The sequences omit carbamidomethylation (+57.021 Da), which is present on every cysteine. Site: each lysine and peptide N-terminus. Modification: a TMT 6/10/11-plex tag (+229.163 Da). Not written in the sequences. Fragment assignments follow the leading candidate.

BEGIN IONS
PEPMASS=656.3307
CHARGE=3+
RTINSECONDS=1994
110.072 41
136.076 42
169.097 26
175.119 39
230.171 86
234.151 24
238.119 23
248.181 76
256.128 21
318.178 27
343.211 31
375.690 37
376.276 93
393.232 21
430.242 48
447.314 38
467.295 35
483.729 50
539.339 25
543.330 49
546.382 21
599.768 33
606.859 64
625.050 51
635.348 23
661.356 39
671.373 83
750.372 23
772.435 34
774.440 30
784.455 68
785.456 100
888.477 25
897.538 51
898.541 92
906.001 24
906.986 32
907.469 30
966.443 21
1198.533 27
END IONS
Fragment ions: y1 175.119 | intact tag 230.171 | internal SPA-H2O 238.119 | internal SPA 256.128 | y3 343.211 | y4 430.242 | y5 543.330 | b4 661.356 | y7 772.435 | b5 774.440 | b6 888.477
Peptide call: AISCLNCM(ox)TQLSPAR [0.99]
Modifications: oxidation on M8
Formula: C77[13C]4H140N23[15N]O26S3
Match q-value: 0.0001
Protein: Wolframin ER transmembrane glycoprotein (Wfs1, E9PT53)
Location: 897-911
Taxon: Rattus norvegicus

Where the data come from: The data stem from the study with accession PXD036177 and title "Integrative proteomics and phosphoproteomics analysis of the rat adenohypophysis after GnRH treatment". The sample is from Rattus norvegicus. Recorded for this sample: material: adenohypophysis; multiplexed conditions: negative control and GnRH (gonadorelin) treated. The proteins had been digested by trypsin. Fragmentation was carried out by HCD, with Q Exactive HF as the instrument.